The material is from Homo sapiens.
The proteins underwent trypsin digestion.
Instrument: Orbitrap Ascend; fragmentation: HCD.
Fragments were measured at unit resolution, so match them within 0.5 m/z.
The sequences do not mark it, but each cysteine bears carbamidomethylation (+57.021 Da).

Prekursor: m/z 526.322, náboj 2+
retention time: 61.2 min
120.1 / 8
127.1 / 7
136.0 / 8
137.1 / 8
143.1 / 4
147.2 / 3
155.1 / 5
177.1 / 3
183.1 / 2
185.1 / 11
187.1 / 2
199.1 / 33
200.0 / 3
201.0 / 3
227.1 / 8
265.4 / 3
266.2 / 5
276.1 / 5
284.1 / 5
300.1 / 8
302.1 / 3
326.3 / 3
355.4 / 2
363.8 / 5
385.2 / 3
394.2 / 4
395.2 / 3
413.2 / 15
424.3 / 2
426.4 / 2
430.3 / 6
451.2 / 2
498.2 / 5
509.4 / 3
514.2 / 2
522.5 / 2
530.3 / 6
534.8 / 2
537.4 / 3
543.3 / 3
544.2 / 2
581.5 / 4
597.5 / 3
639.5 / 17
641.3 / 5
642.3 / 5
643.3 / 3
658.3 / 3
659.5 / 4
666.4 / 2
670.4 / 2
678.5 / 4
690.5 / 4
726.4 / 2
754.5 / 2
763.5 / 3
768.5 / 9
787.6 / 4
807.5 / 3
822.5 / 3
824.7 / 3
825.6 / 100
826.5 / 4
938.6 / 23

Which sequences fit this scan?
LLGELLLDR[Label:13C(6)15N(4)] (90%); alternatively LLGELILDR[Label:13C(6)15N(4)] (5%)

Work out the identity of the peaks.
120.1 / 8 unassigned
127.1 / 7 unassigned
136.0 / 8 unassigned
137.1 / 8 unassigned
143.1 / 4 unassigned
147.2 / 3 unassigned
155.1 / 5 unassigned
177.1 / 3 unassigned
183.1 / 2 unassigned
185.1 / 11 y1
187.1 / 2 unassigned
199.1 / 33 a2
200.0 / 3 unassigned
201.0 / 3 unassigned
227.1 / 8 b2
265.4 / 3 unassigned
266.2 / 5 b3-H2O
276.1 / 5 unassigned
284.1 / 5 b3
300.1 / 8 y2
302.1 / 3 unassigned
326.3 / 3 unassigned
355.4 / 2 unassigned
363.8 / 5 unassigned
385.2 / 3 unassigned
394.2 / 4 unassigned
395.2 / 3 unassigned
413.2 / 15 y3 or b4
424.3 / 2 unassigned
426.4 / 2 unassigned
430.3 / 6 unassigned
451.2 / 2 unassigned
498.2 / 5 unassigned
509.4 / 3 unassigned
514.2 / 2 unassigned
522.5 / 2 unassigned
530.3 / 6 unassigned
534.8 / 2 unassigned
537.4 / 3 unassigned
543.3 / 3 unassigned
544.2 / 2 unassigned
581.5 / 4 unassigned
597.5 / 3 unassigned
639.5 / 17 y5 or b6
641.3 / 5 unassigned
642.3 / 5 unassigned
643.3 / 3 unassigned
658.3 / 3 unassigned
659.5 / 4 unassigned
666.4 / 2 unassigned
670.4 / 2 unassigned
678.5 / 4 unassigned
690.5 / 4 unassigned
726.4 / 2 unassigned
754.5 / 2 unassigned
763.5 / 3 unassigned
768.5 / 9 y6
787.6 / 4 unassigned
807.5 / 3 y7-H2O
822.5 / 3 unassigned
824.7 / 3 unassigned
825.6 / 100 y7
826.5 / 4 y7 isotope
938.6 / 23 y8

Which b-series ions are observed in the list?
b2 and b3.

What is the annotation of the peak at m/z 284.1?
Identity of m/z 284.1: b3 - the first 3 residues (LLG), charge 1+.

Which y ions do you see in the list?
y1, y2, y6, y7 and y8.

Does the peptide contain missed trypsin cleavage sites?
There are none.